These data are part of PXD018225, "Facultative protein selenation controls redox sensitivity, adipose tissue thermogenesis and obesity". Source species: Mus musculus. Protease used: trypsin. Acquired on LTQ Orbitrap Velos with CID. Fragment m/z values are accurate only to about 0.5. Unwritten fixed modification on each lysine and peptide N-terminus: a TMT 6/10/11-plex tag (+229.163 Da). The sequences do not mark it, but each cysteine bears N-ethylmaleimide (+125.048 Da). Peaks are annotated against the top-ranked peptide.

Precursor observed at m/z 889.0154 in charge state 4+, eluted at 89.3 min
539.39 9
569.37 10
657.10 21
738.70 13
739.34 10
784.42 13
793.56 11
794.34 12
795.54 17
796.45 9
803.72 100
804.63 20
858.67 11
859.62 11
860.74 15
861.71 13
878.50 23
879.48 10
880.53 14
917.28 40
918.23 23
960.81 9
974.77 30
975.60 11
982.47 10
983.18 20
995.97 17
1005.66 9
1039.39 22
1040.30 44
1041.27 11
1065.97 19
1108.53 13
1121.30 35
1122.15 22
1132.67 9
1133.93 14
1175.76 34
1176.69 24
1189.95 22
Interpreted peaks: 803.72 (y10(2+)), 917.28 (y13(2+) +GGI), 982.47 (y14(2+) +M), 1121.30 (y16(2+) +YN), 1189.95 (y17(2+) +H), 569.37 (b3 +EPI), 878.50 (b6 +PVL), 1175.76 (b9 +PTV), 657.10 (b10(2+) +H), 738.70 (b11(2+) +Y), 795.54 (b12(2+) +N), 974.77 (b16(2+)), 880.53 (b14-H2O(2+)), 879.48 (b6+i), 1176.69 (b9+i)
Sequence: EPIPVLPTVHYNMGGIPTNYKGQVLK
Certainty: 90%
Alternative assignments: none
Modifications: only the fixed ones | Calculated monoisotopic mass: 3552.0147 Da | Precursor error: +5.0 ppm | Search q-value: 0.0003 | Protein's organism: Mus musculus | Observed mass: 3552.032 Da | Order taken from the database: E1-I3, P4-L6, P7-V9, G14-I16, P17-K26